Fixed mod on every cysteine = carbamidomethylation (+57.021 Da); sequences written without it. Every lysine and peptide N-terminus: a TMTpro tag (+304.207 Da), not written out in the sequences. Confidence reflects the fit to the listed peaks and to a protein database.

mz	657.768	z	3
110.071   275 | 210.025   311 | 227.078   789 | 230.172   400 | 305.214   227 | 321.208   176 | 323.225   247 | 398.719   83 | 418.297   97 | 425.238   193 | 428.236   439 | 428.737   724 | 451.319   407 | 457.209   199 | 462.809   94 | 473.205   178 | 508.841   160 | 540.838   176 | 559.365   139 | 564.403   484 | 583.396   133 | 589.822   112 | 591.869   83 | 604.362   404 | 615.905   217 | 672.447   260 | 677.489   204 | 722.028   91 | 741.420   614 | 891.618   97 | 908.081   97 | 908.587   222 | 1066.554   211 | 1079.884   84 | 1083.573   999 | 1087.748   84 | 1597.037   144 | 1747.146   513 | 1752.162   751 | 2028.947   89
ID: KM[+15.9949]PVTILLK, 90%
Modified residues: oxidation on M2; Elemental formula: C73[13C]21H166N14[15N]6O21S; Neutral mass: 1970.282 Da
Peaks accounted for: 305.214 [intact tag], 451.319 [y1], 540.838 [b4++], 564.403 [y2], 677.489 [y3], 891.618 [y5], 1087.748 [y7]

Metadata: For digestion, trypsin was used. Instrument of acquisition: Orbitrap Exploris 480. Processing: isotope clusters collapsed and converted to charge 1; other peaks left as measured.